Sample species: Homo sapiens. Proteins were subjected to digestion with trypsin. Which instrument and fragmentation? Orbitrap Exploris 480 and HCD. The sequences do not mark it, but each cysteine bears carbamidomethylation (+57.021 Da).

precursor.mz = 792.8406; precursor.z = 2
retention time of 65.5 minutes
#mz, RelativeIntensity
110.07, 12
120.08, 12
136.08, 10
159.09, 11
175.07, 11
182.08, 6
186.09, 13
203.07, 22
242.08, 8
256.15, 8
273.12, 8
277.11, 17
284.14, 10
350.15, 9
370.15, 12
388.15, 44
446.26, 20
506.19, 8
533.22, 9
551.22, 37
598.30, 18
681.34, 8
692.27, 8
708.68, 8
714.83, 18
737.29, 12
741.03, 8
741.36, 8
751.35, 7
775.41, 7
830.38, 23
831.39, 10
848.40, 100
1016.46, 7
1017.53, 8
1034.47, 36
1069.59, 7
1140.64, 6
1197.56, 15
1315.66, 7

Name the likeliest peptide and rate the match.
DSGQYWPSIYHTM [0.99]

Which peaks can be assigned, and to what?
110.07  imm. H
136.08  imm. Y
159.09  imm. W
175.07  a2
186.09  internal-GQ
203.07  b2
242.08  b3-H2O
256.15  internal-WP-CO
273.12  internal-SGQ
284.14  internal-WP
350.15  internal-YW
370.15  y3-H2O
388.15  b4
533.22  y4-H2O
551.22  b5
598.30  internal-PSIYH
737.29  b6
751.35  y6
830.38  y7-H2O
848.40  y7
1016.46  b9-H2O
1034.47  b9
1197.56  y9

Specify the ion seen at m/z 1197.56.
The signal at m/z 1197.56 is annotated y9: the last 9 residues (YWPSIYHTM), charge 1+.

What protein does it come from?
WD repeat and FYVE domain-containing protein 1 (WDFY1, Q8IWB7), residues 55 to 67.

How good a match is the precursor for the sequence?
The expected m/z is 792.8430, making the error -3.0 ppm.

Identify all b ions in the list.
b2, b4, b5, b6 and b9.